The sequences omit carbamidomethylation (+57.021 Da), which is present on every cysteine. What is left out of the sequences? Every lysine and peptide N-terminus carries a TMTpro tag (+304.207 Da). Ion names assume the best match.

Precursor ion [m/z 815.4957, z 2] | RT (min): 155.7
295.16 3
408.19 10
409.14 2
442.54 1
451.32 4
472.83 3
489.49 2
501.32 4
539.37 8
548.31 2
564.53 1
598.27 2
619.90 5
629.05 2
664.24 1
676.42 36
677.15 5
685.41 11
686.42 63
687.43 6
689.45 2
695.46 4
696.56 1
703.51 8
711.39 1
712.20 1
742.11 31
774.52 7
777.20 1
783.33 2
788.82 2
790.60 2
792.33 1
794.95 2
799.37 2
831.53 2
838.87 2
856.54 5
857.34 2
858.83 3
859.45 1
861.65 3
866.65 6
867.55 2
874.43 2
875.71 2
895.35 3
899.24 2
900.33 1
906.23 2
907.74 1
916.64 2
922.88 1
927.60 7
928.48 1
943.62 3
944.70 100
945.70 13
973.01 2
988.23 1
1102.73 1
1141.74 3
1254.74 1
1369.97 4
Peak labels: y6 at 686.42 | y8 at 856.54 | y9 at 927.60 | b4 at 703.51 | b5 at 774.52 | b7 at 944.70 | b11 at 1369.97 | b4-H2O at 685.41 | a7 at 916.64 | y6 iso1 at 687.43 | y8 iso1 at 857.34 | y9 iso1 at 928.48 | b7 iso1 at 945.70
Matches: {"AITIAGIPQSIIE": "99%"}
Modified residues: only the fixed ones; Chemical formula: C68[13C]7H129N15[15N]2O22; Monoisotopic mass: 1628.9674 Da; Intensity explained: 55%; Protein: Poly(rC)-binding protein 2 (PCBP2, Q15366); Location: 145-157; Protein's organism: Homo sapiens; Neutral mass: 1628.977 Da; Termini: one end was not made by the enzyme

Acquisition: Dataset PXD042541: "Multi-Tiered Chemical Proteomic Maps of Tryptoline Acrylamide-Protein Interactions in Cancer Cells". The sample analysed here came from Homo sapiens. The sample: strain: Ramos; material: cells. Enzyme: trypsin. Peptides were fragmented with CID. Fragment tolerance: 0.5 m/z.